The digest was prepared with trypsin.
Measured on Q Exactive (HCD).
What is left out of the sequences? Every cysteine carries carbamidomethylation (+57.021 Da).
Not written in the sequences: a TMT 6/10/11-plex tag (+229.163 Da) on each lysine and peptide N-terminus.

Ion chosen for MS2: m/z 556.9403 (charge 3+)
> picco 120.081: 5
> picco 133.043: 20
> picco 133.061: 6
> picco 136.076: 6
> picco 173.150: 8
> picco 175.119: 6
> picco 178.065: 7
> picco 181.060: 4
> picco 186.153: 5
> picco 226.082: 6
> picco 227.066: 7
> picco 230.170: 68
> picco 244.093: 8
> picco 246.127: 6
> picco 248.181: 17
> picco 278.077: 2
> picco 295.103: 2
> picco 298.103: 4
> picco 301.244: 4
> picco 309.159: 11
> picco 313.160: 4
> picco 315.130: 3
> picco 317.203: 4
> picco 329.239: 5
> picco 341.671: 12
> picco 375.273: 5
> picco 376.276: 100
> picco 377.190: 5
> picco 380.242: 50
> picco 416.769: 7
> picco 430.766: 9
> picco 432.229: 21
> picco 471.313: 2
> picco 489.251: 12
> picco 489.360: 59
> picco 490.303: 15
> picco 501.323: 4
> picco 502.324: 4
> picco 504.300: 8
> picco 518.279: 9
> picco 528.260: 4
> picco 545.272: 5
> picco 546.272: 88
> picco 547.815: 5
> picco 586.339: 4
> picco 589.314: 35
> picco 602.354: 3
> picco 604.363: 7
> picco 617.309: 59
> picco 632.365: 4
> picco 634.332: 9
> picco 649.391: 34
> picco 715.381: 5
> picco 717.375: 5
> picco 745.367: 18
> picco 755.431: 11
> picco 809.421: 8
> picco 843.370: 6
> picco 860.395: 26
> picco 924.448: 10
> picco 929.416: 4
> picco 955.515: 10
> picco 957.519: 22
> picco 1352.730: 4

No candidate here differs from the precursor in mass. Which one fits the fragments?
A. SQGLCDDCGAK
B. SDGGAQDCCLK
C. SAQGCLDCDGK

Option B: SDGGAQDCCLK. b and y ions with a match: 2 for A, 12 for B and 2 for C.

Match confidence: confident
Peak identities: 133.043 immonium C(cam); 230.170 cleaved tag; 244.093 internal QD; 315.130 internal AQD; 317.203 b1; 376.276 y1; 432.229 b2; 489.251 b3; 489.360 y2; 518.279 a4; 528.260 b4-18; 546.272 b4; 589.314 a5; 617.309 b5; 632.365 y3-17; 649.391 y3; 717.375 a6; 745.367 b6; 809.421 y4; 843.370 b7-17; 860.395 b7; 924.448 y5